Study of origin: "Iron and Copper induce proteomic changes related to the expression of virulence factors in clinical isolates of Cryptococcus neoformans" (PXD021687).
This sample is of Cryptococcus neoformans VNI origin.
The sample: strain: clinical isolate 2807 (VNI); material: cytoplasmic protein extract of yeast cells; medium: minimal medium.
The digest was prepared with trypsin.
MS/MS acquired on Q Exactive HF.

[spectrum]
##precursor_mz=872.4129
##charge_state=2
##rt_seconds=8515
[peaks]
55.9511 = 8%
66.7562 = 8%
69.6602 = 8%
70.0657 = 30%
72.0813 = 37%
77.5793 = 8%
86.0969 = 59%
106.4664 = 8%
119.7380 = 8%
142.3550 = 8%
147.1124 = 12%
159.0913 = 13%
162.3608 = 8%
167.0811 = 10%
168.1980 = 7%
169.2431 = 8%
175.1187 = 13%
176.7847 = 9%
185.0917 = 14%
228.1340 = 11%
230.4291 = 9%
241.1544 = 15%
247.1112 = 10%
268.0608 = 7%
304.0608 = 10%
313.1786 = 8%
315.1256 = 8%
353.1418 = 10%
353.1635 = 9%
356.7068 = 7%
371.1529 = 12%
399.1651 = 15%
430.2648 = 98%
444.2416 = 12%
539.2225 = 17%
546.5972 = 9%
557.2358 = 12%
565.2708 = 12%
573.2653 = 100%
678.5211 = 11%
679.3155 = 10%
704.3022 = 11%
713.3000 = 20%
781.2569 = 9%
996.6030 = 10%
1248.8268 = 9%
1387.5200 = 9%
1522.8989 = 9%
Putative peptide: ADPSWFTIFNFNER
Confidence: 90%
Elemental formula: C82H110N20O23; Calculated mass: 1742.8053 Da; Error: +3.4 ppm; Backbone bonds with an ion: 6 of 13; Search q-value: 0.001; Taxon: Cryptococcus neoformans; Precursor neutral mass: 1742.811 Da
Peak assignments: y1 175.1187, y4 565.2708, y5 679.3155, b4 371.1529, b5 557.2358, b6 704.3022, b4-18 353.1418, b5-18 539.2225, immonium P 70.0657, immonium L/I 86.0969, immonium W 159.0913